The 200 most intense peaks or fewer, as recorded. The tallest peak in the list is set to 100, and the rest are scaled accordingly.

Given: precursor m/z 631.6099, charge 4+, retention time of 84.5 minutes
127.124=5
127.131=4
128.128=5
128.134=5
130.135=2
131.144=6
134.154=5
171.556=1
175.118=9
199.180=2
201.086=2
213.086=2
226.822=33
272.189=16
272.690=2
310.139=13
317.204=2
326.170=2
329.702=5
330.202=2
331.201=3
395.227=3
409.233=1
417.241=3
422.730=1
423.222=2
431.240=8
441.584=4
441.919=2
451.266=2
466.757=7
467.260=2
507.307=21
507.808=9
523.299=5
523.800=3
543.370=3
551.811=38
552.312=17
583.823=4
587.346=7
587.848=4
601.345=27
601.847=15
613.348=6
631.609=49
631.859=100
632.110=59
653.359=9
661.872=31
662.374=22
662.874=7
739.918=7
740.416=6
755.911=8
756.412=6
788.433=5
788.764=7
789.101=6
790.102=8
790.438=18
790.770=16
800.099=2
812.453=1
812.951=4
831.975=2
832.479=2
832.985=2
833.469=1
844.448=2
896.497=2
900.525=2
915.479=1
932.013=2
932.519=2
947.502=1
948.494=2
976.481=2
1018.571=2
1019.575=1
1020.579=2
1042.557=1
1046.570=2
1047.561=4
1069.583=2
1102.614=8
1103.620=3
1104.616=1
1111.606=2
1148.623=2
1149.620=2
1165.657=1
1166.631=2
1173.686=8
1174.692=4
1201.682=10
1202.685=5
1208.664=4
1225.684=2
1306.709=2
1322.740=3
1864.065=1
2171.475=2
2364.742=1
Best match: [TMTpro]-RAEAEALGVPPDLIEDVLRR, 99%
Modifications: a TMTpro tag on the N-terminus
Interpreted peaks:
175.118: y1
543.370: y4
272.189: y4²⁺
329.702: y5²⁺
900.525: y7
507.307: y8²⁺
1225.684: y10
613.348: y10²⁺
409.233: y10³⁺
1322.740: y11
661.872: y11²⁺
441.584: y11³⁺
739.918: y13²⁺
831.975: y15²⁺
896.497: y16²⁺
932.013: y17²⁺
331.201: b3²⁺
431.240: b5²⁺
466.757: b6²⁺
523.299: b7²⁺
1102.614: b8
551.811: b8²⁺
1201.682: b9
601.345: b9²⁺
755.911: b12²⁺
812.453: b13²⁺
1111.606: y9-NH3
1208.664: y10-NH3
653.359: y11-NH3²⁺
844.448: b5-NH3
422.730: b5-NH3²⁺
915.479: b6-NH3
1166.631: b19-NH3²⁺
1173.686: a9
631.609: precursor⁴⁺
201.086: int. AE
213.086: int. PD
310.139: int. PPD
326.170: int. PDL
423.222: int. PPDL
127.124: reporter
127.131: reporter
128.128: reporter
128.134: reporter
130.135: reporter
131.144: reporter
134.154: reporter
272.690: y4²⁺ M+1
330.202: y5²⁺ M+1
441.919: y11³⁺ M+1
467.260: b6²⁺ M+1
507.808: y8²⁺ M+1
523.800: b7²⁺ M+1
552.312: b8²⁺ M+1
601.847: b9²⁺ M+1
631.859: precursor⁴⁺ M+1
632.110: precursor⁴⁺ M+2
662.374: y11²⁺ M+1
662.874: y11²⁺ M+2
740.416: y13²⁺ M+1
756.412: b12²⁺ M+1
832.479: y15²⁺ M+1
832.985: y15²⁺ M+2
932.519: y17²⁺ M+1
1103.620: b8 M+1
1104.616: b8 M+2
1174.692: a9 M+1
1202.685: b9 M+1

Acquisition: The protease here was trypsin. Recorded on Orbitrap Fusion Lumos.